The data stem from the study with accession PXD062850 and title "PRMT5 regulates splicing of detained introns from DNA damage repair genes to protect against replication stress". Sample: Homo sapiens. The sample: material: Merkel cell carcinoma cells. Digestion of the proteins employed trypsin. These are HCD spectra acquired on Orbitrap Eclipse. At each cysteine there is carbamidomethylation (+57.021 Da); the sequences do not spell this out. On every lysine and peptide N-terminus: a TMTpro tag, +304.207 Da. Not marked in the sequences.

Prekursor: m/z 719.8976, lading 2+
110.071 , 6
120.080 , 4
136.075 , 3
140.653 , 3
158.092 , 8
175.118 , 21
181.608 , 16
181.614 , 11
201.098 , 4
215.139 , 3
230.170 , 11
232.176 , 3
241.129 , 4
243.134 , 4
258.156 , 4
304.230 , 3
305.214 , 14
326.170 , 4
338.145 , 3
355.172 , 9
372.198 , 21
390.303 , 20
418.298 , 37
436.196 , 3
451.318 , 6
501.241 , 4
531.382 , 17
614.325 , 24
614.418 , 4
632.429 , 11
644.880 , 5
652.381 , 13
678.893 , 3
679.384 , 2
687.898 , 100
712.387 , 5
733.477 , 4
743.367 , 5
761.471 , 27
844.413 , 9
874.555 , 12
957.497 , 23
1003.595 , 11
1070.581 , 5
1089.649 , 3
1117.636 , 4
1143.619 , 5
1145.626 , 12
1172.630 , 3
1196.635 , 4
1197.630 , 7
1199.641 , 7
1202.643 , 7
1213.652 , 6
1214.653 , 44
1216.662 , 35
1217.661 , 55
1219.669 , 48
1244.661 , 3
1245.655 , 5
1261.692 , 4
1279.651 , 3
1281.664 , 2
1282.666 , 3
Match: LITEIENM(+15.99)R (99%)
PTMs: oxidation on M8; Elemental formula: C55[13C]7H108N14[15N]2O20S; Theoretical neutral mass: 1437.7822 Da; Mass error: -1.1 ppm; Explained intensity: 50%; Bonds covered: 8 of 8; Source protein: Pre-mRNA-processing factor 39 (PRPF39, Q86UA1); Location: 302-310; Taxon: Homo sapiens
Assignments: 158.09 y1-NH3; 175.12 y1; 258.16 y2-CH4SO; 305.21 intact tag; 372.20 y3-CH4SO; 390.30 a1; 418.30 b1; 436.20 y3; 501.24 y4-CH4SO; 531.38 b2; 614.33 y5-CH4SO; 614.42 b3-H2O; 632.43 b3; 687.90 p-CH4SO 2+; 733.48 a4; 743.37 y6-CH4SO; 761.47 b4; 844.41 y7-CH4SO; 874.56 b5; 957.50 y8-CH4SO; 1003.60 b6; 1089.65 a7; 1117.64 b7